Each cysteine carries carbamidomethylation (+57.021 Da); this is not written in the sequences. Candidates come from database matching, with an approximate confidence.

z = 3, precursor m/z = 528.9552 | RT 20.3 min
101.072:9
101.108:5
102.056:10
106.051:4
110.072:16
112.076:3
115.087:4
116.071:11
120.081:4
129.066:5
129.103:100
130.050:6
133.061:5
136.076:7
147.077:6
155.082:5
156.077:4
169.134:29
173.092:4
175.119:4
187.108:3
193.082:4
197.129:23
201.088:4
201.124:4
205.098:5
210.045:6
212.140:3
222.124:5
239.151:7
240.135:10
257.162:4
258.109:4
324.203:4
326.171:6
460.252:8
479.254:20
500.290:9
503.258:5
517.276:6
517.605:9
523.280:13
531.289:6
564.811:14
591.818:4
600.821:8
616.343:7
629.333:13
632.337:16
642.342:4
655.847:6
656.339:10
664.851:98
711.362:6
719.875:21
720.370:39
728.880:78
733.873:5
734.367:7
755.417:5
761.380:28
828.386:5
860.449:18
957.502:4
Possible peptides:
- KQAEENLRLAREQ - 99%
PTMs: none; Formula: C65H113N23O23; Calculated mass: 1583.8380 Da; Precursor error: +3.7 ppm; Explained intensity: 49%; Backbone bonds with an ion: 8 of 12; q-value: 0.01; Order not shown by the fragments: N6-R8, A10-E12
Ion assignments: 101.072 imm. Q; 101.108 a_1; 102.056 imm. E; 129.066 y_1-H2O; 130.050 y_1-NH3; 147.077 y_1; 173.092 AE-CO internal; 201.088 AE internal; 239.151 b_2-H2O; 240.135 b_2-NH3; 257.162 b_2; 258.109 y_2-H2O; 500.290 y_8²⁺; 503.258 y_4; 523.280 prec-NH3³⁺; 564.811 y_9²⁺; 616.343 y_5; 629.333 y_10²⁺; 655.847 y_11-H2O²⁺; 656.339 y_11-NH3²⁺; 664.851 y_11²⁺; 719.875 y_12-H2O²⁺; 720.370 y_12-NH3²⁺; 728.880 y_12²⁺; 755.417 y_6-NH3

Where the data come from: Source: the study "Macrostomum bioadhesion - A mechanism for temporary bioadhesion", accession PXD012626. Organism: Macrostomum lignano. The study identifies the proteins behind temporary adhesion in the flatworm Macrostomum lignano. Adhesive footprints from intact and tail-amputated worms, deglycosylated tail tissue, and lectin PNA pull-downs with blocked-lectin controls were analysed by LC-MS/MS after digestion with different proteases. Recorded for this sample: strain: DV1; material: tail tissue; extract: deglycosylated. Proteolysis: Lys-N. Data were collected with HCD fragmentation on Q Exactive.